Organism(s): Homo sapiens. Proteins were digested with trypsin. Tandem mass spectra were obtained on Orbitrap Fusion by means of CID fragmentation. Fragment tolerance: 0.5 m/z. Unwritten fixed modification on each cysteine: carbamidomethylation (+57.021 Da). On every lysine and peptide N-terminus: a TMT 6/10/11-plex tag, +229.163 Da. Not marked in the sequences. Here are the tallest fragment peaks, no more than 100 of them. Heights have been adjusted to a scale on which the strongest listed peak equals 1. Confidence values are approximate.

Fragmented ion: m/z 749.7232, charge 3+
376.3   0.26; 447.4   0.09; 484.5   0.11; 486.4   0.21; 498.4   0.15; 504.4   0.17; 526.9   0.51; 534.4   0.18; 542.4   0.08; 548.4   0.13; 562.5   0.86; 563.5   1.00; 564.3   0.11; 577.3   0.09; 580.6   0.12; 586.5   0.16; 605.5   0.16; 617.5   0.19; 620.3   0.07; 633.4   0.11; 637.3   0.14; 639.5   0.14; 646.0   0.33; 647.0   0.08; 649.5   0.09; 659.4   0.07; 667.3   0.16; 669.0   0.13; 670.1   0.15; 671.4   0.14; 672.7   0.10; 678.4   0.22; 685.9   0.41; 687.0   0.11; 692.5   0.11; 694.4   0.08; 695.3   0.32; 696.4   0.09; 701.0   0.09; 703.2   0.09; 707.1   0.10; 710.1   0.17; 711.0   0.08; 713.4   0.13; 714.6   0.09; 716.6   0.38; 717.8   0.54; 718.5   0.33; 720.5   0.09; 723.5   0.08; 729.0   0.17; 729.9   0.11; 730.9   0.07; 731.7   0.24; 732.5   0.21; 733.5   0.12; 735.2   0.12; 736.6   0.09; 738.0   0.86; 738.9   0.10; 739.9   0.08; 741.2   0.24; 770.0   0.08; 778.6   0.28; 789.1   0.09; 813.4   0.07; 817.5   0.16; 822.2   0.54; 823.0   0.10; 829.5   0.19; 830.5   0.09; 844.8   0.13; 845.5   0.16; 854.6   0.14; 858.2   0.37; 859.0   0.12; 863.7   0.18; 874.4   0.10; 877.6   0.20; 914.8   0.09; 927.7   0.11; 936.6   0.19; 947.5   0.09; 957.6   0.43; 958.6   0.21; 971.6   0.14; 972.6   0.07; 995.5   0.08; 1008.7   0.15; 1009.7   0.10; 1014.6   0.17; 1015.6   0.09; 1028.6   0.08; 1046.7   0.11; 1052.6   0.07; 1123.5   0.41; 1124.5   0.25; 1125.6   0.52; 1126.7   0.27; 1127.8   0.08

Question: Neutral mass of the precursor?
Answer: 2246.148 Da, from (m/z − 1.00728) × 3.

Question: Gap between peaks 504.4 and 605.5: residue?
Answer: That is a gap of 101.1, so it matches threonine (T) (residue mass 101.0).

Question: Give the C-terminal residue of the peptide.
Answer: That is lysine (K).

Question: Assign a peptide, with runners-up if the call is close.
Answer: NQQASAQGPQMQGSTQK, 99%

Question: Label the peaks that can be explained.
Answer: y_1 (376.3) | y_2 (504.4) | y_3 (605.5) | y_9 2+ (617.5) | b_10 2+ (620.3) | y_10 2+ (646.0) | b_4 (671.4) | b_11 2+ (685.9) | y_4 (692.5) | y_11 2+ (710.1) | b_13 2+ (778.6) | y_13 2+ (789.1) | b_14 2+ (822.2) | b_6 (829.5) | b_6 isotope (830.5) | y_6 (877.6) | b_16 2+ (936.6) | b_7 (957.6) | b_7 isotope (958.6) | y_7 (1008.7) | y_7 isotope (1009.7) | b_8 (1014.6) | b_8 isotope (1015.6)

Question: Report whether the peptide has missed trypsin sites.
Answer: None were missed.

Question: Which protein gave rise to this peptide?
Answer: Polyhomeotic-like protein 1 (PHC1, P78364), residues 212 to 228.

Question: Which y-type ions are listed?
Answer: y1, y2, y3, y4, y6, y7, y9, y10, y11 and y13.

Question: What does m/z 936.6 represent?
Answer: The peak at m/z 936.6 is b_16 2+: the first 16 residues (NQQASAQGPQMQGSTQ), charge 2+.